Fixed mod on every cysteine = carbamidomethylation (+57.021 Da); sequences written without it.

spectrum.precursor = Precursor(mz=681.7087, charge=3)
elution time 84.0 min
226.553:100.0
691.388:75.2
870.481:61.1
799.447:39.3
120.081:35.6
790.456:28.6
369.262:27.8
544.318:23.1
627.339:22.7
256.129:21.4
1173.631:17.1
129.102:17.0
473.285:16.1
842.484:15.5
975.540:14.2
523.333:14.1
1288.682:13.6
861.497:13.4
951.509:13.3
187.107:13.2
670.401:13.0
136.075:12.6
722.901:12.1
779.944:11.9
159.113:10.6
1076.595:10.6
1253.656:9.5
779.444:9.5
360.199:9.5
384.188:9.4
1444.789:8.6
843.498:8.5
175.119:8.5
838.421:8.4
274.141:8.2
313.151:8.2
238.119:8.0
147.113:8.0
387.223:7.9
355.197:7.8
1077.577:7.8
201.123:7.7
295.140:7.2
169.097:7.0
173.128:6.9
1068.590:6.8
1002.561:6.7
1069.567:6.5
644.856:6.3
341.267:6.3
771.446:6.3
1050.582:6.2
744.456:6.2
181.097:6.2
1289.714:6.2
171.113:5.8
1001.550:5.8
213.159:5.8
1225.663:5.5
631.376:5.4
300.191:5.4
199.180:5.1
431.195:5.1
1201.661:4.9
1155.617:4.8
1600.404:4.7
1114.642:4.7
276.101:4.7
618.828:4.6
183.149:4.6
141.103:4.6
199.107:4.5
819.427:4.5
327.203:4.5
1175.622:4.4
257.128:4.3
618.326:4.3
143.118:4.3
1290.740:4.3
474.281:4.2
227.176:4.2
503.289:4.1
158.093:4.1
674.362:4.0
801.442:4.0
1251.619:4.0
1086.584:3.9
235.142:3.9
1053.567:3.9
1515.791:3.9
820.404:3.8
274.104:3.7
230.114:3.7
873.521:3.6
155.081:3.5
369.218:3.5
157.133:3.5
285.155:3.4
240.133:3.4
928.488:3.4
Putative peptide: RLVPGFEAPTNAVFALANR [0.99]
PTMs: none | Molecular formula: C93H147N27O25 | Calculated monoisotopic mass: 2042.1061 Da | Precursor mass error: -0.9 ppm | Bond coverage: 14 of 18 | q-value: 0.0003 | From protein: Type I glutamate--ammonia ligase (glnA, A0ABX5QTI6) | Protein positions: 313-331 | Organism: Fervidobacterium changbaicum | Measured neutral mass: 2042.104 Da | Residues whose order the peaks leave open: R1-V3, P4-G5, A17-N18
What each peak is:
175.119 → y1 +R
360.199 → y3 +AN
473.285 → y4 +L
544.318 → y5 +A
691.388 → y6 +F
790.456 → y7 +V
861.497 → y8 +A
975.540 → y9 +N
1076.595 → y10 +T
1173.631 → y11 +P
369.262 → b3 +RLV
523.333 → b5 +PG
670.401 → b6 +F
799.447 → b7 +E
870.481 → b8 +A
1068.590 → b10 +PT
1253.656 → b12 +NA
627.339 → b12^2+
158.093 → y1-17
674.362 → y6-17
387.223 → y7-17^2+
1155.617 → y11-18
1050.582 → b10-18
618.326 → b12-18^2+
618.828 → b12-17^2+
341.267 → a3
771.446 → a7
842.484 → a8
1225.663 → a12
141.103 → internal-AP-28
143.118 → internal-AV-28
155.081 → internal-PG
169.097 → internal-AP
171.113 → internal-AV
181.097 → internal-PT-18
199.107 → internal-PT
213.159 → internal-LV
285.155 → internal-NAV
295.140 → internal-PTN-18
313.151 → internal-PTN
384.188 → internal-APTN
431.195 → internal-PGFE
120.081 → Imm-F

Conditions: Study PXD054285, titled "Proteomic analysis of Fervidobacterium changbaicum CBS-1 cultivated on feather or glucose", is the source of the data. Organism: Fervidobacterium changbaicum. Sample conditions: strain: CBS-1; genome: CP026721. Digestion protease: trypsin. Which instrument? Orbitrap Exploris 480.